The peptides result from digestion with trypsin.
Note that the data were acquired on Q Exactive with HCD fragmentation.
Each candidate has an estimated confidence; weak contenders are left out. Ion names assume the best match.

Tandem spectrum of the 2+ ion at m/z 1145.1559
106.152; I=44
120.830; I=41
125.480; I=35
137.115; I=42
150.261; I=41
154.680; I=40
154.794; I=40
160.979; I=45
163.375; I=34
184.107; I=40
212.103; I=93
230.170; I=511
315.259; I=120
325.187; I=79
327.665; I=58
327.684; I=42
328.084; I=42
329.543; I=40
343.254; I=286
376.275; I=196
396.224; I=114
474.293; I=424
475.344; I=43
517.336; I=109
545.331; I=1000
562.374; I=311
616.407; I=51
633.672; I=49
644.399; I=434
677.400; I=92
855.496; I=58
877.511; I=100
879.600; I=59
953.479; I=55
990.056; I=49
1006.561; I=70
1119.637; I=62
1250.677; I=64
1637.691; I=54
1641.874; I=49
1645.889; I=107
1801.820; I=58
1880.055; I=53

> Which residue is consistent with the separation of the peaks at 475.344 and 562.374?
The observed gap, 87.030, agrees with the residue mass of serine (S), 87.032.

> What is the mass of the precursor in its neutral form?
That works out to 2288.297 Da: (m/z − 1.00728) × 2.

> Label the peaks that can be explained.
376.275 → y1
475.344 → y2
562.374 → y3
677.400 → y4
877.511 → y6
1006.561 → y7
1119.637 → y8
1250.677 → y9
1645.889 → y13
343.254 → b1
474.293 → b2
545.331 → b3
644.399 → b4
855.496 → b6
315.259 → a1
517.336 → a3
616.407 → a4
184.107 → internal PN-CO
212.103 → internal PN
325.187 → internal PNL
396.224 → internal PNLA
230.170 → tag ion

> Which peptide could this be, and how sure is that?
#1 [TMT6plex]-LMAVPNLAMLETVDSVK[TMT6plex] - 99%

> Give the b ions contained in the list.
b1, b2, b3, b4 and b6.